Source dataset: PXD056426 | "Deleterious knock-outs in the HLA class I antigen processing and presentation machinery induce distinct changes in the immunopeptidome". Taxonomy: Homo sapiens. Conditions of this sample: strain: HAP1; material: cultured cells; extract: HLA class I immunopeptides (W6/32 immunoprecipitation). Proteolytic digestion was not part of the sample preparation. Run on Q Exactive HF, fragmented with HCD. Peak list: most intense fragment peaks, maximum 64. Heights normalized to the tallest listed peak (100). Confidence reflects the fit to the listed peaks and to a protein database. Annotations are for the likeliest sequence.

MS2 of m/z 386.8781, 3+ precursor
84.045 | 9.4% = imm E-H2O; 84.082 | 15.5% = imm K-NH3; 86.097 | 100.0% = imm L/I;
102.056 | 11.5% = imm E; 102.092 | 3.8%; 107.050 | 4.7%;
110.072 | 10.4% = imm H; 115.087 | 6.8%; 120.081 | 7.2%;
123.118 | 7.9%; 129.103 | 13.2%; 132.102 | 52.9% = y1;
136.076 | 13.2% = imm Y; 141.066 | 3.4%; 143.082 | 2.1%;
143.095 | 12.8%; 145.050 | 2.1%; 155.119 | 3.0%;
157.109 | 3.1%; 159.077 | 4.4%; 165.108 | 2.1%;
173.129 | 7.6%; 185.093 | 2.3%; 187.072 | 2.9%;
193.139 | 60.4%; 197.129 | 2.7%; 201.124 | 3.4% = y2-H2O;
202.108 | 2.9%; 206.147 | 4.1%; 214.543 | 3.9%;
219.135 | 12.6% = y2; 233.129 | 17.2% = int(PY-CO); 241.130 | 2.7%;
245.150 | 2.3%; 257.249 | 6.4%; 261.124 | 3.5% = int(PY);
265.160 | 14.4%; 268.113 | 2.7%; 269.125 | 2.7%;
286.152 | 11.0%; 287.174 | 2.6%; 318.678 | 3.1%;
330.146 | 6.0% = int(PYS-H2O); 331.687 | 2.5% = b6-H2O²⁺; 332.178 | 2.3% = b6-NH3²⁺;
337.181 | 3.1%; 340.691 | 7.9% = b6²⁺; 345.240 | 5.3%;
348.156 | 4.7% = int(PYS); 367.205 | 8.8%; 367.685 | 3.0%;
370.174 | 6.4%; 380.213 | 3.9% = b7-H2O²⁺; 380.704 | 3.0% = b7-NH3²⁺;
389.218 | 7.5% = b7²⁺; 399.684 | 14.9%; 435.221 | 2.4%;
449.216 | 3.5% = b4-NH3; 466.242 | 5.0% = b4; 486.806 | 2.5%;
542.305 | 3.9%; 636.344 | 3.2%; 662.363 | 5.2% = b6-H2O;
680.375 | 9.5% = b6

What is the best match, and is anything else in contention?
KEAHLTPYSL
Probability: 99%

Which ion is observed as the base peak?
You are looking at imm L/I at m/z 86.097, which corresponds to the immonium ion of leucine or isoleucine.

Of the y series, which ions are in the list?
y1 and y2.